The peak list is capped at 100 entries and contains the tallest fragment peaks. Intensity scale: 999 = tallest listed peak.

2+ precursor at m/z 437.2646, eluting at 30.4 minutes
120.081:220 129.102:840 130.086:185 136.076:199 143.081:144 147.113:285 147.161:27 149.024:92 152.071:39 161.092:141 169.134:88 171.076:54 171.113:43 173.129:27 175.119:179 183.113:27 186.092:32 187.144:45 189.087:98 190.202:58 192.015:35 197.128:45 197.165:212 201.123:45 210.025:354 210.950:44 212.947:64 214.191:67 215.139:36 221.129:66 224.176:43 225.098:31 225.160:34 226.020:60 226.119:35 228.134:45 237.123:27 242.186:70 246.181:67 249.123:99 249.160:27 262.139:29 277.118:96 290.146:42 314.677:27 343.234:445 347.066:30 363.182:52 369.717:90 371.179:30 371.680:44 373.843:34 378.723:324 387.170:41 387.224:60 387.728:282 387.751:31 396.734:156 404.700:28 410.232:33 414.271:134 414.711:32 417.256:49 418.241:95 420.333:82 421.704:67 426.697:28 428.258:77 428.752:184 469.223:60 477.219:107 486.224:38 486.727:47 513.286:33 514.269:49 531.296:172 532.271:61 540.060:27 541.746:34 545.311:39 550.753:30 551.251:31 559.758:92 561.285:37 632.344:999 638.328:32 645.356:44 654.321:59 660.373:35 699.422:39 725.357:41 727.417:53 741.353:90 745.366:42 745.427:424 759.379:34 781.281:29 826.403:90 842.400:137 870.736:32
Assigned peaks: 147.113: y1, 246.181: y2, 343.234: y3, 414.271: y4, 545.311: y5, 632.344: y6, 745.427: y7, 242.186: b2, 531.296: b5, 314.677: b6++, 727.417: b7, 129.102: y1-H2O, 130.086: y1-NH3, 224.176: b2-H2O, 225.160: b2-NH3, 513.286: b5-H2O, 514.269: b5-NH3, 214.191: a2, 699.422: a7, 428.258: p-H2O++, 428.752: p-NH3++, 387.170: internal-SMAP
Putative IDs:
- KISMAPVK: 99%
PTMs: none; Monoisotopic mass: 872.5154 Da; Error: -0.8 ppm; Matched intensity: 43%; Bonds covered: 7 of 7; Protein: Secreted aspartic protease 5 (SAP5, P43094); Species: Candida albicans; Measured neutral mass: 872.515 Da

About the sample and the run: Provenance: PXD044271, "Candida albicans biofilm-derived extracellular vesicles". Species sampled: Candida albicans. Recorded for this sample: strain: SC5314; material: biofilm-derived extracellular vesicles; medium: RPMI 1640 with HEPES; time: 48 h biofilm growth. Peptides were generated by digestion with trypsin. Spectra were acquired on Q Exactive HF.